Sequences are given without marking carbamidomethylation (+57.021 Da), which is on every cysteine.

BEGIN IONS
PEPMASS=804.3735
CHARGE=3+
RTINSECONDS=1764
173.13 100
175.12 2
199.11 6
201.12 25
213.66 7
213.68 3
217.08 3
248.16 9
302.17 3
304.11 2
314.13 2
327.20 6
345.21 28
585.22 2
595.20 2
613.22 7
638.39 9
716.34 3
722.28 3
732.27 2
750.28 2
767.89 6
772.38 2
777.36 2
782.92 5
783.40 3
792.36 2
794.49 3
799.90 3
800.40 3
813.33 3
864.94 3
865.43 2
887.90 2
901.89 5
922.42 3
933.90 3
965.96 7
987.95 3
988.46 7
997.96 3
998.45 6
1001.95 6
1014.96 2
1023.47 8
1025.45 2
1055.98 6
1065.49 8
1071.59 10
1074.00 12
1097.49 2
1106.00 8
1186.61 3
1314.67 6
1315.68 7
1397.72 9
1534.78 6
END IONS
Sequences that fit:
- SLTDSDGHHM[Oxidation]QDNYRPPVPTK, 99%
Modifications: oxidation on M10; Elemental formula: C101H155N31O36S; Theoretical neutral mass: 2410.0972 Da; Explained intensity: 73%; Backbone bonds with an ion: 11 of 20; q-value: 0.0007; Observed mass: 2410.099 Da; Stretches of unproven order: S1-L2, S5-H8, H9-M10, N13-Y14, P16-V18, T20-K21
Fragment matches: 173.13 [a2+], 345.21 [y3+], 201.12 [b2+], 1074.00 [y19-CH4SO++], 1071.59 [y9+], 1397.72 [y12-CH4SO+], 248.16 [y2+], 638.39 [y6+], 1106.00 [y19++], 1315.68 [y11+ M+1], 965.96 [y17-CH4SO++], 1534.78 [y13-CH4SO+], 327.20 [y3-H2O+], 1314.67 [y11+], 998.45 [y17++ M+1], 767.89 [y13-CH4SO++], 199.11 [int PT], 217.08 [int TD], 302.17 [b3+], 800.40 [y13++ M+1], 997.96 [y17++], 799.90 [y13++], 813.33 [b8+], 1186.61 [y10+], 794.49 [y7+], 1025.45 [b18-NH3++], 1097.49 [y19-NH3++], 304.11 [int TDS]

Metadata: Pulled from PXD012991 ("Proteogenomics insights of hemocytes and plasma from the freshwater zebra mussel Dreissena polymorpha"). The sample is from Dreissena polymorpha. Protease used: trypsin. The spectra were recorded on Q Exactive.